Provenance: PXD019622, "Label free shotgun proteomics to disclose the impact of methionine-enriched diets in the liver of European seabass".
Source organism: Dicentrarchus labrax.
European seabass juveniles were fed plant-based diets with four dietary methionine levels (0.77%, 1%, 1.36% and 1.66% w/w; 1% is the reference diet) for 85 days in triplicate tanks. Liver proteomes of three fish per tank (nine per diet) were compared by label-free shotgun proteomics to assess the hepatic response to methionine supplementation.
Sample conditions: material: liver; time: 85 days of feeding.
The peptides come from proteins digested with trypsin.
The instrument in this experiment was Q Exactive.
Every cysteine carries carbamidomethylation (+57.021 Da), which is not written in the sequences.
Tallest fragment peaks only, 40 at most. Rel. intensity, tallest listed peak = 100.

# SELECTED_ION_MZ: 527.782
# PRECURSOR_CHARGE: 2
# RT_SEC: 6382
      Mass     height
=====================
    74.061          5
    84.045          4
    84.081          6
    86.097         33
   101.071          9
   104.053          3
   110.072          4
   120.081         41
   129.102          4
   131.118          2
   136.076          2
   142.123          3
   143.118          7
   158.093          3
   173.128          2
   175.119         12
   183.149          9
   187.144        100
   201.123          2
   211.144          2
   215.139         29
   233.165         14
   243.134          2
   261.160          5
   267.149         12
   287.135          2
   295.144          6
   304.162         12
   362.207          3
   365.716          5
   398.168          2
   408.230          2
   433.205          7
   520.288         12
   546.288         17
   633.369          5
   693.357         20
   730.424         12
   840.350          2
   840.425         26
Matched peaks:
175.119 → y1
304.162 → y2
433.205 → y3
546.288 → y4
693.357 → y5
840.425 → y6
215.139 → b2
362.207 → b3
158.093 → y1-NH3
287.135 → y2-NH3
74.061 → a1
187.144 → a2
233.165 → internal LF-CO
243.134 → internal LE
261.160 → internal LF
267.149 → internal FF-CO
295.144 → internal FF
408.230 → internal LFF
84.045 → imm(E-H2O)
86.097 → imm(L/I)
120.081 → imm(F)
Possible peptides: {"TLFFLEER": 0.99}
PTMs: none; Chemical formula: C50H75N11O14; Monoisotopic mass: 1053.5495 Da; Share of listed intensity explained: 79%; Bonds covered: 6 of 7; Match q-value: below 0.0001; From protein: Unconventional myosin-Ib (myo1b, A0A8C4HEV1); Position in protein: 689-696; Taxon: Dicentrarchus labrax